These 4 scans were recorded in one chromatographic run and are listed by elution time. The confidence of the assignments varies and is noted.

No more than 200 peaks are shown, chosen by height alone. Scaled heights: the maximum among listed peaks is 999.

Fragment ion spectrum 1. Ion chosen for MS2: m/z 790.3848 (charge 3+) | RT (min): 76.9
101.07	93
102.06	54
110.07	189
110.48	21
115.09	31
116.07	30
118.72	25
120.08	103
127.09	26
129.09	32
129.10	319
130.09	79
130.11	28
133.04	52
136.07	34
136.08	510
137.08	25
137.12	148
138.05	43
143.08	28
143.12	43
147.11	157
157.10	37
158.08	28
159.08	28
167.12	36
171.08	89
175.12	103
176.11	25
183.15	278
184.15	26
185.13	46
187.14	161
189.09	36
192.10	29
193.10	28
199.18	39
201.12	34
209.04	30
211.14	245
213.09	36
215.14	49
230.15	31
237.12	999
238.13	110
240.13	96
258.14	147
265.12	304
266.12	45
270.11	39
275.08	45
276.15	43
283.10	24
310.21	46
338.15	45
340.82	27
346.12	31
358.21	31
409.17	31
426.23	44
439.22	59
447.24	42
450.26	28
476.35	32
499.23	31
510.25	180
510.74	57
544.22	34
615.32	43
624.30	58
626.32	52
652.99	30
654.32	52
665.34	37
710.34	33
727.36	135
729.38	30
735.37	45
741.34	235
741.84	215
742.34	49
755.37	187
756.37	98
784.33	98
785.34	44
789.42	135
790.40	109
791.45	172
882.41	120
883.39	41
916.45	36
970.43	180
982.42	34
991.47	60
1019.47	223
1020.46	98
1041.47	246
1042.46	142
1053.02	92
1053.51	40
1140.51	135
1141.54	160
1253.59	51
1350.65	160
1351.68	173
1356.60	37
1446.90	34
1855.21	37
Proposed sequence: TYTSTKEAHPLVASVC(cam)NAYEK
Confidence in the match: 99%
Ions assigned:
237.12,a2
136.08,Imm-Y
129.10,y1-H2O
265.12,b2
183.15,internal PL-CO
1041.47,y9
211.14,internal PL
1019.47,b9
110.07,Imm-H
970.43,y8
510.25,y4
1350.65,y12
147.11,y1
258.14,y2-H2O
1042.46,y9 iso1
1140.51,y10
882.41,b8
238.13,a2 iso1
784.33,y6
1053.02,y19++
171.08,internal TS-H2O
130.09,y1-NH3
991.47,a9
439.22,y3
624.30,y5
102.06,Imm-E
133.04,Imm-C(cam)
1253.59,y11
310.21,internal PLV
266.12,b2 iso1
338.15,internal EAH
275.08,internal C(cam)N
735.37,b14-NH3++
276.15,y2
615.32,b11++
883.39,y7
1053.51,y19++ iso1
189.09,internal TS
346.12,internal C(cam)NA
230.15,internal TK
159.08,internal AS
130.11,y1-H2O iso1
184.15,internal PL-CO iso1
137.08,Imm-Y iso1

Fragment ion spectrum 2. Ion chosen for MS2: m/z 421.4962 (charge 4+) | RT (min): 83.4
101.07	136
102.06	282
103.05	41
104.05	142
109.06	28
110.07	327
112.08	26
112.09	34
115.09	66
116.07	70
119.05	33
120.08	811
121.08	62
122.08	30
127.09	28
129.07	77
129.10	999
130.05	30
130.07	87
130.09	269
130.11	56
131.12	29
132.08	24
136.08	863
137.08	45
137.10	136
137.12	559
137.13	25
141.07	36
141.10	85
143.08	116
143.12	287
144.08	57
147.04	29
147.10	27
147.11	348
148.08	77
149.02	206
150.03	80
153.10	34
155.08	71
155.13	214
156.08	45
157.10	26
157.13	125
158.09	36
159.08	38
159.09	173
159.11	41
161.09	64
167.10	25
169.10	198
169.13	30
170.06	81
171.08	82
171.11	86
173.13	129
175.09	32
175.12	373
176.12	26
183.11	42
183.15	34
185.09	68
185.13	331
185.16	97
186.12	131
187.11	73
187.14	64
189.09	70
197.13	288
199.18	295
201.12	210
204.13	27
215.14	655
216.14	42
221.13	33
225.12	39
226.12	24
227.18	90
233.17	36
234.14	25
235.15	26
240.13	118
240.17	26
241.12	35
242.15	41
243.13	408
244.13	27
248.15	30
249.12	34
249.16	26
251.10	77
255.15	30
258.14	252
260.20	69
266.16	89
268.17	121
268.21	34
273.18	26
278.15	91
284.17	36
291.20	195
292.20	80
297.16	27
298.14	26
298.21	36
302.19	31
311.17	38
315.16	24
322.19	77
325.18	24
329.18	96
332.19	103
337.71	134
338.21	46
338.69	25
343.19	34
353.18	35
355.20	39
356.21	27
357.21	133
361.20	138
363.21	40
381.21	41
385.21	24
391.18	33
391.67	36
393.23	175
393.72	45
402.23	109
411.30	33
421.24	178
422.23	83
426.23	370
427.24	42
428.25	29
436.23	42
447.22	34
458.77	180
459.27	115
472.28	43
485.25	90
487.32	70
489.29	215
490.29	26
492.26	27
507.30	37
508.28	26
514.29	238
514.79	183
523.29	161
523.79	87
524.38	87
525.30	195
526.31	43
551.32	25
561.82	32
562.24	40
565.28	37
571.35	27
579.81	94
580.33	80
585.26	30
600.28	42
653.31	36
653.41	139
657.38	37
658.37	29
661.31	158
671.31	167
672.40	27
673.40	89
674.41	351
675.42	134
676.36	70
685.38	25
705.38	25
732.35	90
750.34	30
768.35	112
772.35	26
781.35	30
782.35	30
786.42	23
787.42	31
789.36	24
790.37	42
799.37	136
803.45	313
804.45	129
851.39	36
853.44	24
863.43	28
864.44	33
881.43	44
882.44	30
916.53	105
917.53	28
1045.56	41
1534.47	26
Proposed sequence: KEPAVLELEGKKWR
Confidence in the match: 99%
Ions assigned:
175.12,y1
426.23,b4
674.41,y5
803.45,y6
102.06,Imm-E
258.14,b2
514.29,y8-H2O++
489.29,y3
169.10,b3-H2O++
525.30,b5
514.79,y8-H2O++ iso1
458.77,y7++
393.23,y6-H2O++
159.09,Imm-W
523.29,y8++
361.20,y2
337.71,y5++
675.42,y5 iso1
357.21,y12++++
804.45,y6 iso1
268.17,internal PAV
240.13,b2-H2O
459.27,y7++ iso1
402.23,y6++
916.53,y7
338.21,y5++ iso1
526.31,b5 iso1
427.24,b4 iso1
1045.56,y8
355.20,b3
507.30,b5-H2O
657.38,y5-NH3
158.09,y1-NH3
241.12,b2-NH3
112.09,Imm-R-NH3
917.53,y7 iso1
297.16,internal EGK-H2O
508.28,b5-NH3
298.14,internal EPA
176.12,y1 iso1
490.29,y3 iso1
315.16,internal EGK
786.42,y6-NH3

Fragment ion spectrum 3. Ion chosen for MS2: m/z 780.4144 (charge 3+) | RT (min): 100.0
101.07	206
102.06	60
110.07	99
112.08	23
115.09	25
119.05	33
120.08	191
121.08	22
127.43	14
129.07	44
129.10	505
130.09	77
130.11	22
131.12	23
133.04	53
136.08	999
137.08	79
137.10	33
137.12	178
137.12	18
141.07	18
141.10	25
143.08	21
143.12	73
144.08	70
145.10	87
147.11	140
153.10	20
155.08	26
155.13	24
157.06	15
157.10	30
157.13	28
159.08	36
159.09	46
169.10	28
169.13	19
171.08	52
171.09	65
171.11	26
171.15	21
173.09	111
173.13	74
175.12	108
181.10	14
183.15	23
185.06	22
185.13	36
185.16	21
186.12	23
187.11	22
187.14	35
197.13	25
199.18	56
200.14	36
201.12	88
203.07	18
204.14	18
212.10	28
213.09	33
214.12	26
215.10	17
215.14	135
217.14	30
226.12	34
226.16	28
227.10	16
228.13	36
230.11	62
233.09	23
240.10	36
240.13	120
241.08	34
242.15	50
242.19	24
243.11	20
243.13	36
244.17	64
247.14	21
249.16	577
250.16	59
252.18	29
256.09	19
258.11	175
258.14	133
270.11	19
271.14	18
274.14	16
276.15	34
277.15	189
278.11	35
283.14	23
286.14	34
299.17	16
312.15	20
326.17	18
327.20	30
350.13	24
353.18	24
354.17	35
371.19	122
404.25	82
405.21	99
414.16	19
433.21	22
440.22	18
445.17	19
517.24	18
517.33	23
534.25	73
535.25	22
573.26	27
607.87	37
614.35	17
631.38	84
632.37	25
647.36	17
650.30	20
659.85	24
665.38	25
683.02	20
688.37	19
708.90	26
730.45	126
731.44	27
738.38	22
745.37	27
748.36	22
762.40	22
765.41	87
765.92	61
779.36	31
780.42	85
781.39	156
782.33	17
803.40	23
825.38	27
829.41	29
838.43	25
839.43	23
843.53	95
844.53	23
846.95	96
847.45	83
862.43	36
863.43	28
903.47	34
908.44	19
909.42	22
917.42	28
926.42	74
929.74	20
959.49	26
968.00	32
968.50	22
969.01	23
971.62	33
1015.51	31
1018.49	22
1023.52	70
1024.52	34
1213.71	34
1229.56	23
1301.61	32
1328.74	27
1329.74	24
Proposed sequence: YLQEIYNSN(deam)NQKIVNLKEK
Confidence in the match: 35%
Close rivals: YLQEIYNSNN(deam)QKIVNLKEK (30%); YLQEIYNSNNQ(deam)KIVNLKEK (20%); YLQEIYN(deam)SNNQKIVNLKEK (10%)
Ions assigned (top candidate):
136.08,Imm-Y
249.16,a2
129.10,y1-H2O
101.07,Imm-Q
277.15,b2
258.11,internal QE
147.11,y1
215.14,internal EI-CO
258.14,y2-H2O
730.45,y6
371.19,internal LQE
405.21,b3
846.95,y14++
843.53,y7
765.41,y13++
631.38,y5
847.45,y14++ iso1
404.25,y3
137.08,Imm-Y iso1
130.09,y1-NH3
534.25,b4
1023.52,b17-H2O++
230.11,internal QE-CO
765.92,y13++ iso1
102.06,Imm-E
250.16,a2 iso1
242.15,internal LQ
243.13,internal EI
240.10,internal QE-H2O
200.14,internal NL-CO
228.13,internal NL
278.11,internal YN
276.15,y2
903.47,y15++
1213.71,y10
971.62,y8
968.00,y16++
327.20,internal IVN
1328.74,y11
214.12,internal VN
959.49,b16-H2O++
838.43,y14-NH3++
1329.74,y11 iso1
242.19,internal KI
353.18,internal LQE-H2O
517.33,y4
844.53,y7 iso1
186.12,internal VN-CO
185.06,internal SN(deam)-H2O
968.50,y16++ iso1
130.11,y1-H2O iso1
535.25,b4 iso1
243.11,internal NQ
203.07,internal SN(deam)
614.35,y5-NH3

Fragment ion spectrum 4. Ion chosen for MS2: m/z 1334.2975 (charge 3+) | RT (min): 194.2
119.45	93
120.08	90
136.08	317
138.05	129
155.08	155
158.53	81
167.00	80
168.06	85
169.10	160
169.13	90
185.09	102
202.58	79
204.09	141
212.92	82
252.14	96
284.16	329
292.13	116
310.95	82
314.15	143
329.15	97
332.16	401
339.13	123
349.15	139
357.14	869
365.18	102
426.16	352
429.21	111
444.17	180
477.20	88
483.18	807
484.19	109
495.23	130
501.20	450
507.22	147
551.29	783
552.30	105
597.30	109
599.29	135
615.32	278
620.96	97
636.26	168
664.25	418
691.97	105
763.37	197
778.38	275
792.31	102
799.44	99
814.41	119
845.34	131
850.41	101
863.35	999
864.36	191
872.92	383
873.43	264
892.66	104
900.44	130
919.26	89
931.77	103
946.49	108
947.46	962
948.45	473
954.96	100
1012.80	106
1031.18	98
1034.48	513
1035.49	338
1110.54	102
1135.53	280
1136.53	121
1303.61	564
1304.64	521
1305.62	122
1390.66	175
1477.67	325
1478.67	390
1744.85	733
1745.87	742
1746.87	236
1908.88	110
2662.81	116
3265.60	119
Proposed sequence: (pyro)-QSSASGYQAPSTPSFPVSPAYYPGLSSPATSPSPDSAAFR
Confidence in the match: 90%
Ions assigned:
863.35,b9
947.46,y9
357.14,b4
483.18,b6-H2O
551.29,y5
1744.85,y18
1303.61,y13
1034.48,y10
948.45,y9 iso1
501.20,b6
664.25,b7
332.16,internal PSF
1478.67,y15 iso1
872.92,y18++
426.16,b5-H2O
1035.49,y10 iso1
284.16,internal PVS
1477.67,y15
136.08,Imm-Y
1135.53,y11
873.43,y18++ iso1
763.37,y7
864.36,b9 iso1
444.17,b5
1390.66,y14
636.26,a7
169.10,internal AP
155.08,internal PG
314.15,internal PSF-H2O
349.15,internal GYQ
845.34,b9-H2O
495.23,internal PAYY
339.13,b4-H2O
1136.53,y11 iso1
292.13,internal YQ
429.21,internal PSFP
484.19,b6-H2O iso1
552.30,y5 iso1
792.31,b8
185.09,internal PS
850.41,y8
329.15,a4
120.08,Imm-F

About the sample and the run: The sample under study is from Homo sapiens. The sample: material: breast tumour tissue (FFPE) spiked with super-SILAC mix. The enzyme used for digestion was trypsin. Fragmentation method: HCD.